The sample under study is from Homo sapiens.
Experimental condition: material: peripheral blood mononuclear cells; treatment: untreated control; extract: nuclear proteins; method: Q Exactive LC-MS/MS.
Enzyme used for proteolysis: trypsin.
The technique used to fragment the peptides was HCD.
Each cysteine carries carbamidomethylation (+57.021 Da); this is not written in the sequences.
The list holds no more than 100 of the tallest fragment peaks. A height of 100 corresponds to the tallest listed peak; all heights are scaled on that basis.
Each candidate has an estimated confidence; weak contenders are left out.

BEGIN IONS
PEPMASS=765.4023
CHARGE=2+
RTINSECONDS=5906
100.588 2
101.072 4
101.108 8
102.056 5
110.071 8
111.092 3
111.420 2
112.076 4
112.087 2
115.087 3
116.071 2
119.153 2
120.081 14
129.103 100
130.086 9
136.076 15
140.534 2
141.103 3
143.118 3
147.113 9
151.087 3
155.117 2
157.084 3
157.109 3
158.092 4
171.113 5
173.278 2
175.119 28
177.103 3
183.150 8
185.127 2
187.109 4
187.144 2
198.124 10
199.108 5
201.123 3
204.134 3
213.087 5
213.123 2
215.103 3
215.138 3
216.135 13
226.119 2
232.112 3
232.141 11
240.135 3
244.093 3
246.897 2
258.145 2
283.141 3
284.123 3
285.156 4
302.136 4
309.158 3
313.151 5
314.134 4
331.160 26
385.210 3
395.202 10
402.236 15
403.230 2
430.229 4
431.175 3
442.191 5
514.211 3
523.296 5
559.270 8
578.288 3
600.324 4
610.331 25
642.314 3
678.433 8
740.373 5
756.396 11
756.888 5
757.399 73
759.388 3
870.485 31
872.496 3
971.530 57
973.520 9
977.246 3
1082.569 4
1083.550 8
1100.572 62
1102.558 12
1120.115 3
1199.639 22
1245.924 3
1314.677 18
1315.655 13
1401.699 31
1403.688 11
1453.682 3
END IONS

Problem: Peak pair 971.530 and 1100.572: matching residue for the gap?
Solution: The peaks are 129.042 apart, matching glutamate (E) with residue mass 129.043.

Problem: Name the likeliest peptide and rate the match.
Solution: KSDVETIFSKYGR
Confidence: 0.99

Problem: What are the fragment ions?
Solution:
757.399,y6
1100.572,y9
971.530,y8
870.485,y7
1401.699,y12
175.119,y1
331.160,b3
610.331,y5
1199.639,y10
1314.677,y11
402.236,a4
136.076,Y immonium
120.081,F immonium
216.135,b2
232.141,y2
756.396,precursor-H2O^2
395.202,y3
198.124,b2-H2O
559.270,b5
101.108,a1
1083.550,y9-NH3
313.151,b3-H2O
523.296,y4
199.108,b2-NH3
756.888,precursor-NH3^2
740.373,y6-NH3
102.056,E immonium
1082.569,y9-H2O
187.109,internal-DV-CO
158.092,y1-NH3
430.229,b4
302.136,internal-SDV
600.324,y10^2
314.134,b3-NH3
642.314,b6-H2O
431.175,internal-SDVE
284.123,internal-SDV-H2O
215.138,internal-TI
157.109,y1-H2O
215.103,internal-DV
187.144,internal-TI-CO
112.087,R-NH3 immonium

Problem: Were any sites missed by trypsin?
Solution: n = 2; after K1 and K10.